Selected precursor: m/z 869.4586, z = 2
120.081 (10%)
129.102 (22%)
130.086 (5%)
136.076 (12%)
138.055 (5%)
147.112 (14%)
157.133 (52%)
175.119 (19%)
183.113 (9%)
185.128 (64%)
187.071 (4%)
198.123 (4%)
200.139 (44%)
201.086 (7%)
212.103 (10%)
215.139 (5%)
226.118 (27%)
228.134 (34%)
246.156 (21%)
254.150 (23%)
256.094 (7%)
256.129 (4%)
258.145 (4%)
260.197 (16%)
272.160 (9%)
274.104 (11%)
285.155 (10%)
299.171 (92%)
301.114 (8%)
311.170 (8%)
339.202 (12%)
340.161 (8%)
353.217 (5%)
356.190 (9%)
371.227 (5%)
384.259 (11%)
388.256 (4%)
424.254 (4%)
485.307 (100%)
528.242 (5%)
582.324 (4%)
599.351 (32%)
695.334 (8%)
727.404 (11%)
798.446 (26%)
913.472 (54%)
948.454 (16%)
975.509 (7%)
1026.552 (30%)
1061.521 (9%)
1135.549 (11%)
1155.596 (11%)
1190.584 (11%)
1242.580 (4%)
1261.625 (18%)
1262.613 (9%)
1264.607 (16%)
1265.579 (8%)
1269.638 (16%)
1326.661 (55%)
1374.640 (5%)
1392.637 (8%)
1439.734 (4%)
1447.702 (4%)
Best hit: ALNIGNEIDAQNPQIK
Confidence: 99%
PTMs: none | Error: -1.8 ppm | Bonds covered: 14 of 15 | Protein: Synaptosomal-associated protein 23 (SNAP23, O00161) | Species: Homo sapiens | Neutral mass: 1736.903 Da
Peak identities: 485.307 (y4+) | 299.171 (b3+) | 185.128 (b2+) | 1326.661 (y12+) | 913.472 (y8+) | 157.133 (a2+) | 200.139 (int LN-CO) | 228.134 (int LN) | 599.351 (y5+) | 1026.552 (y9+) | 226.118 (int PQ) | 798.446 (y7+) | 129.102 (y1-H2O+) | 260.197 (y2+) | 1269.638 (y11+) | 147.112 (y1+) | 339.202 (int PQI) | 1155.596 (y10+) | 727.404 (y6+) | 212.103 (int NP) | 285.155 (int NIG) | 301.114 (int GNE) | 340.161 (int QNP) | 695.334 (b7-NH3+) | 371.227 (y3-NH3+) | 130.086 (y1-NH3+) | 187.071 (int DA) | 1439.734 (y13+) | 582.324 (y5-NH3+) | 198.123 (int PQ-CO) | 388.256 (y3+)

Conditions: Organism(s): Homo sapiens. Conditions of this sample: clinical group: rheumatoid arthritis; material: CD14+ monocytes; treatment: tocilizumab; time: 4 months; method: LC-MS/MS Q Exactive. Fragmented by HCD.